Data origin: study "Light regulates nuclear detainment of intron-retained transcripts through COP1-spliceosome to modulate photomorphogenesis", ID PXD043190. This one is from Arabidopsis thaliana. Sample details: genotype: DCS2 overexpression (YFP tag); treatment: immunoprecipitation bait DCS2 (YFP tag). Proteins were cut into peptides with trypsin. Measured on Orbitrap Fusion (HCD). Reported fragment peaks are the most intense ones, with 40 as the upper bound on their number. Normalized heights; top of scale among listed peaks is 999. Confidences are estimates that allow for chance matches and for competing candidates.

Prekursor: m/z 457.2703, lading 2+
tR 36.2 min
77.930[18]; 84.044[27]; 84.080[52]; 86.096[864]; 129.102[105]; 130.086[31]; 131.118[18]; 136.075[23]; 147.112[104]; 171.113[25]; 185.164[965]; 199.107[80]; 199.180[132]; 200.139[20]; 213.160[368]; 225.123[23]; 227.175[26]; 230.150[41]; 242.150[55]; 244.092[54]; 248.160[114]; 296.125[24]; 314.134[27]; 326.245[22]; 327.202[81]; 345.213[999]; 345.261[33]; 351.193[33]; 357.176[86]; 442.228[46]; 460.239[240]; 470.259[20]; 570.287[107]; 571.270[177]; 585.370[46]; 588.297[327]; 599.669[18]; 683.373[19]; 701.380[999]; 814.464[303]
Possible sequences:
1. VLIQDPTK	firm
Modified residues: none
Monoisotopic mass: 912.5280 Da
Mass error: -2.2 ppm
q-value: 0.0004
Observed mass: 912.526 Da
Residues whose order the peaks leave open: none
Matched peaks: 84.04 -> imm. Q-NH3, 84.08 -> imm. K-NH3, 86.10 -> imm. L/I, 129.10 -> y1-H2O, 130.09 -> y1-NH3, 147.11 -> y1, 171.11 -> PT-CO internal, 185.16 -> a2, 199.11 -> PT internal, 199.18 -> LI-CO internal, 213.16 -> b2, 227.18 -> LI internal, 230.15 -> y2-H2O, 242.15 -> IQ internal, 244.09 -> QD internal, 248.16 -> y2, 296.13 -> DPT-H2O internal, 314.13 -> DPT internal, 326.25 -> b3, 327.20 -> y3-H2O, 345.21 -> y3, 351.19 -> y6(2+), 357.18 -> IQD internal, 442.23 -> y4-H2O, 460.24 -> y4, 470.26 -> LIQD internal, 570.29 -> y5-H2O, 571.27 -> y5-NH3, 588.30 -> y5, 683.37 -> y6-H2O, 701.38 -> y6, 814.46 -> y7